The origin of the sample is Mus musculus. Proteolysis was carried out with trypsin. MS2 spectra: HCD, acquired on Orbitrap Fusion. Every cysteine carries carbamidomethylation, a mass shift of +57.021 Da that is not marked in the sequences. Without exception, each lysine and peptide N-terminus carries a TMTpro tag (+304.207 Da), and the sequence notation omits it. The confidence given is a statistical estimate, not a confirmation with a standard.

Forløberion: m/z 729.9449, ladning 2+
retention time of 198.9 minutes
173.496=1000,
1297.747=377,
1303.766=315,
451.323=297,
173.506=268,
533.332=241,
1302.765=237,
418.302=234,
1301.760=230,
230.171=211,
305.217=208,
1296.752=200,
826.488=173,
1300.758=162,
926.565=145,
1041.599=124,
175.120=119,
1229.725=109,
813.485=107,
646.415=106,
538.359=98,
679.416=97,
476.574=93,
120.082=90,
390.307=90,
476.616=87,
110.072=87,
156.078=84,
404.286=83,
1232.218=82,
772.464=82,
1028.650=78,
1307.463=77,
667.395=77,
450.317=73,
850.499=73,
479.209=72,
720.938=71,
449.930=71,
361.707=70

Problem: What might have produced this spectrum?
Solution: IDLGFGTK
Chance of being right: 95%

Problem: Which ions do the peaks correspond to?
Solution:
* 120.08 = imm. F
* 305.22 = intact tag
* 390.31 = a1+
* 418.30 = b1+
* 451.32 = y1+
* 533.33 = b2+
* 646.42 = b3+
* 720.94 = precursor-H2O++
* 813.49 = y5+
* 850.50 = b5+
* 926.57 = y6+
* 1041.60 = y7+